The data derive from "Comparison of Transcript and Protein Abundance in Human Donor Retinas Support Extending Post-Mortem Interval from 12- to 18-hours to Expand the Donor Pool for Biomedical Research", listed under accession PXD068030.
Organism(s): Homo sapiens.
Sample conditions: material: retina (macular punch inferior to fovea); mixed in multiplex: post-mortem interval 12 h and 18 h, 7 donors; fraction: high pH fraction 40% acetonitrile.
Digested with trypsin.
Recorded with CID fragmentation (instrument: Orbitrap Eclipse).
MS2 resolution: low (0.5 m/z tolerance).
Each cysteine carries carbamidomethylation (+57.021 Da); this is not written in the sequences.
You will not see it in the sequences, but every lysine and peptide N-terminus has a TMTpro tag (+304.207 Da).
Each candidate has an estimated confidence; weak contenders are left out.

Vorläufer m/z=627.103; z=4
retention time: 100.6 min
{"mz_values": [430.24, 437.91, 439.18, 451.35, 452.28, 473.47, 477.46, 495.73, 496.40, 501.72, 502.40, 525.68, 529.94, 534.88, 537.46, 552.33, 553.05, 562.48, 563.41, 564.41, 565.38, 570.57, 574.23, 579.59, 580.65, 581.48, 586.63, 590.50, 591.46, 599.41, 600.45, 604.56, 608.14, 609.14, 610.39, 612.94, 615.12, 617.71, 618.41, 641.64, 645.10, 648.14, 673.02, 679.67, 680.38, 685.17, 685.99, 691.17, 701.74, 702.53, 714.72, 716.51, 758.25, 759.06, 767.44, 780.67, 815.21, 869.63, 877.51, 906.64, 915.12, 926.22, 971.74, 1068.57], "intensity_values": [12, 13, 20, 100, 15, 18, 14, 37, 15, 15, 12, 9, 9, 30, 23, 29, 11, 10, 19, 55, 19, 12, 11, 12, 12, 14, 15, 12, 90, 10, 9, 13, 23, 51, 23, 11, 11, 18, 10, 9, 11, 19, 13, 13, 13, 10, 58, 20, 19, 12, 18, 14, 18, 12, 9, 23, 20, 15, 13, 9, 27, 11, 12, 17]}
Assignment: MINTLILNYCQCLLK (99%)
Formula: C99[13C]14H191N23[15N]4O29S3
Monoisotopic mass: 2504.3814 Da
Explained intensity: 30%
Bond coverage: 7 of 14
Protein match: Aryl-hydrocarbon-interacting protein-like 1 (AIPL1, Q9NZN9)
Protein positions: 228-242
Organism: Homo sapiens
Neutral mass: 2504.383 Da
Annotated peaks: 451.35 [y1], 564.41 [y2], 645.10 [y7++], 815.21 [y10++], 877.51 [b5], 552.33 [b7++], 609.14 [b8++], 691.17 [b9++], 915.12 [b12++], 971.74 [b13++], 452.28 [y1 isotope], 565.38 [y2 isotope]